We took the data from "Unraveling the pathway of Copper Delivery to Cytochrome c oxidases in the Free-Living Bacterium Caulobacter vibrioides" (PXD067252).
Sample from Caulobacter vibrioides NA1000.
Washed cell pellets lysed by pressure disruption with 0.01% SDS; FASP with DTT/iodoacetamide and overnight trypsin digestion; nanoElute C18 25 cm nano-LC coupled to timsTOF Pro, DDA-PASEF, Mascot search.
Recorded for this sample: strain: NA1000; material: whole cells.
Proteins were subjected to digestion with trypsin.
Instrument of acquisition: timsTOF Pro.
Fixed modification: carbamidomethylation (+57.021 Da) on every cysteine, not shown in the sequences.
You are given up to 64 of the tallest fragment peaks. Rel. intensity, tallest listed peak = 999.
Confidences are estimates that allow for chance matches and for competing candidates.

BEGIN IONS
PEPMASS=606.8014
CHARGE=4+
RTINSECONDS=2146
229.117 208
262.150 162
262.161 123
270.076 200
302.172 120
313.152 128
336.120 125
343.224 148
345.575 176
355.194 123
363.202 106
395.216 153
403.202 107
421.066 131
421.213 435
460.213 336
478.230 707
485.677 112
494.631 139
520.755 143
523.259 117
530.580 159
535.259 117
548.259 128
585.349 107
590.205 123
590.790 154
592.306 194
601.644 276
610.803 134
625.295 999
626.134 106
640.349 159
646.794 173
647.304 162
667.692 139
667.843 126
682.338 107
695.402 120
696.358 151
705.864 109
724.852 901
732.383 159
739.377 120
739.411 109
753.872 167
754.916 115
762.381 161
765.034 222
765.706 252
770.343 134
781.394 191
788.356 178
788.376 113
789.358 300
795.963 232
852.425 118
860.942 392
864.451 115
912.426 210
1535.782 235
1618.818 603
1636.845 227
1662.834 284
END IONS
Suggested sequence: LDGYITDKHHLELTYFDTSR (90%)
Modified residues: none | Theoretical neutral mass: 2423.1757 Da | Precursor mass error: +0.3 ppm | Share of listed intensity explained: 33% | Cleavages seen: 8 of 19 | Taxon: Caulobacter vibrioides | Observed mass: 2423.176 Da | Stretches of unproven order: L1-D2, G3-H10, L11-L13, S19-R20
What each peak is:
m/z 625.295: y5+
m/z 478.230: y4+
m/z 1618.818: b14-H2O+
m/z 460.213: y4-H2O+
m/z 1535.782: b13+
m/z 1636.845: b14+
m/z 229.117: b2+
m/z 788.356: y6+
m/z 262.150: y2+
m/z 590.790: b10++
m/z 770.343: y6-H2O+
m/z 313.152: y5++
m/z 336.120: int(DGY)
m/z 682.338: y11-H2O++
m/z 363.202: y3+